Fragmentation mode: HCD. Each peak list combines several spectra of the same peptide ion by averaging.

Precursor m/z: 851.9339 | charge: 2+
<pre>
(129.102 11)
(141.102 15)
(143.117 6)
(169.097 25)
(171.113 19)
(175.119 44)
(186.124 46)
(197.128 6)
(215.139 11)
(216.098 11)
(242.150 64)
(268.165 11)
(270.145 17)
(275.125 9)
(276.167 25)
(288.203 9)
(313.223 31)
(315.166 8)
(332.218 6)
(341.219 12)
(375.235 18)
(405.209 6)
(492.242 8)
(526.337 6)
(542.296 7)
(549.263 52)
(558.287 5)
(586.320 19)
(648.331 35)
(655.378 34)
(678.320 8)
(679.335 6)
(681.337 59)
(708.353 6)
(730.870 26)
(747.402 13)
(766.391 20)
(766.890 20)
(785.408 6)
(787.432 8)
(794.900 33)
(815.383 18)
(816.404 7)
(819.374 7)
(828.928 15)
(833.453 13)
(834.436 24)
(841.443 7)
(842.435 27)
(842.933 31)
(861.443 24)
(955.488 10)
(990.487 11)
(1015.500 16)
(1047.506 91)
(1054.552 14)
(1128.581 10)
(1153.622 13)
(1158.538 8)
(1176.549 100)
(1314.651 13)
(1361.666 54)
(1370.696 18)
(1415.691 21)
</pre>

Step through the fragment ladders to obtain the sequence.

At charge 2+, a precursor m/z of 851.9339 gives a neutral mass of 1701.853 Da.

In the y series, reading runs from the C-terminus and begins at water plus a proton (19.018):
y1 175.119: +156.101 = R
y2 276.167: +101.048 = T
y3 405.209: +129.042 = E
y4 492.242: +87.033 = S
y5 549.263: +57.021 = G
y6 648.331: +99.068 = V
y7 747.402: +99.071 = V
y8 861.443: +114.041 = N
y9 990.487: +129.044 = E
y10 1047.506: +57.019 = G
y11 1176.549: +129.043 = E
MH+ - last y ion: 526.31 = a stretch of undetermined residues

b series, N-terminal residue first, counted from a proton (1.007):
b2 171.113: +170.106 = tentatively A + V, or G + L/I, order unknown
b3 242.150: +71.037 = A
b4 341.219: +99.069 = V

The complement of y 1176.549 lies 186.10 from b 341.219: tentatively S + V, order unknown

What the steps support is (170.106 Da)AV(186.10 Da)EGENVVGSETR; they leave the rest open.

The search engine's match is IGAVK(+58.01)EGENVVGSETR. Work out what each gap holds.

Gap 170.106 -> IG (170.106)
Gap 186.10 -> K(+58.01) (186.100)
Peptide mass: 1701.853 Da (calculated).

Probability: 0.99
Identified fragments: {"a2": 143.117, "b2": 171.113, "y1": 175.119, "b3": 242.150, "y2": 276.167, "a4": 313.223, "b4": 341.219, "y3": 405.209, "y4": 492.242, "y5": 549.263, "y6": 648.331, "y7": 747.402, "prec-H2O^2": 842.933, "y8": 861.443, "y9": 990.487, "y10": 1047.506, "y11-H2O": 1158.538, "y11": 1176.549}